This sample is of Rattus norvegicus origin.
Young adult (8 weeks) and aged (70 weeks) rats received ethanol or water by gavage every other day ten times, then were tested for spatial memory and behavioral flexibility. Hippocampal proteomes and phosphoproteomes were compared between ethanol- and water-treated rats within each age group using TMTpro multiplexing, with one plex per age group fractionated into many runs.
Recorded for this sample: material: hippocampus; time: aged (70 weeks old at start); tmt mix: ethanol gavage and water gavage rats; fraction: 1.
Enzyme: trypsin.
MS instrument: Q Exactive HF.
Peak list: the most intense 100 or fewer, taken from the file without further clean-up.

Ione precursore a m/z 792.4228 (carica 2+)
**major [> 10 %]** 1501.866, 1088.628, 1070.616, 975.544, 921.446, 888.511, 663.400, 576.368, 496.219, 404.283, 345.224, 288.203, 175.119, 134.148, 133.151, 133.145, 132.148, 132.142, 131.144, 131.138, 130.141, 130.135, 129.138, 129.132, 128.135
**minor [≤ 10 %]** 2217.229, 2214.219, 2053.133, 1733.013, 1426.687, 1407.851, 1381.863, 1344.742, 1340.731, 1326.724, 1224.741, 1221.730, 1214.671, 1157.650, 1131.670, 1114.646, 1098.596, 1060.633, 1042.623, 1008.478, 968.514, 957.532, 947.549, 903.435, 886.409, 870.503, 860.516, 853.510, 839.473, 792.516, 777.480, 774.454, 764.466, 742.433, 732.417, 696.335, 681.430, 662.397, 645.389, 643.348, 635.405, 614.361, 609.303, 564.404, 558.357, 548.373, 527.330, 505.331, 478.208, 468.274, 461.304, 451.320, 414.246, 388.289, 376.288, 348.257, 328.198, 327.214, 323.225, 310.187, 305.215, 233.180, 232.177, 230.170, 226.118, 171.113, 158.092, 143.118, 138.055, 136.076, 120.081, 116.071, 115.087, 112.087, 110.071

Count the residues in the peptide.
12 amino acid residues.

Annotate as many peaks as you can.
175.119  y1 +R
288.203  y2 +L
345.224  y3 +G
496.219  y4 +C[+47.9847]
609.303  y5 +L
696.335  y6 +S
921.446  y8 +PQ
1008.478  y9 +S
404.283  b1 +[+304.2071]-V
505.331  b2 +T
576.368  b3 +A
663.400  b4 +S
888.511  b6 +PQ
975.544  b7 +S
1088.628  b8 +L
158.092  y1-NH3
327.214  y3-H2O
328.198  y3-NH3
478.208  y4-H2O
903.435  y8-H2O
558.357  b3-H2O
645.389  b4-H2O
870.503  b6-H2O
957.532  b7-H2O
1070.616  b8-H2O
376.288  a1
548.373  a3
635.405  a4
860.516  a6
947.549  a7
1060.633  a8
143.118  GL-CO internal
171.113  GL internal
226.118  PQ internal
112.087  imm(R-NH3)
305.215  tag ion
128.135  reporter ion
129.132  reporter ion
129.138  reporter ion
130.135  reporter ion
130.141  reporter ion
131.138  reporter ion
131.144  reporter ion
132.142  reporter ion
132.148  reporter ion
133.145  reporter ion
133.151  reporter ion
134.148  reporter ion

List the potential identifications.
[+304.2071]-VTASPQSLC[+47.9847]GLR (probable)

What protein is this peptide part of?
Alpha-1-inhibitor 3 (A1i3, P14046), residues 587 to 598; the same sequence is also encoded elsewhere (other genes: 4).